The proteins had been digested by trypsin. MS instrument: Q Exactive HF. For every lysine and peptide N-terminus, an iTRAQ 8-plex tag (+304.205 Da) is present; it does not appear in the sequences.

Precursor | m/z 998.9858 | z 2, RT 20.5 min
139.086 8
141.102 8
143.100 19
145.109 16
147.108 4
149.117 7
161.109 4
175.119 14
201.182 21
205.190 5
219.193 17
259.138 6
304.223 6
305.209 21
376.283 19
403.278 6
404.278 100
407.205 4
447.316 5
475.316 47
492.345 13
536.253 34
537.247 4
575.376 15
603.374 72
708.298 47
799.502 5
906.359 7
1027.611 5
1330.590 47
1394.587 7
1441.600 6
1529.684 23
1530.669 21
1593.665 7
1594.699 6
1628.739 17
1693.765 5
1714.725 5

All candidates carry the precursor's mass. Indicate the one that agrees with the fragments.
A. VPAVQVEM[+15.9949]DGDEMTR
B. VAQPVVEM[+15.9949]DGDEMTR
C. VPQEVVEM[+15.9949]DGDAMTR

Answer: B
Matched b and y ions by option: 8 for A, 11 for B and 4 for C.

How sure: 99%
Peak labels:
ion	m/z
b1	404.278
b3	603.374
y6	708.298
y12-64	1330.590
b2	475.316
y4	536.253
y14-64	1529.684
intact tag	305.209
a1	376.283
a3	575.376
y1	175.119
y14	1593.665
y12	1394.587
y8-64	906.359
y2-17	259.138
b5	799.502
a2	447.316
b7	1027.611
y3	407.205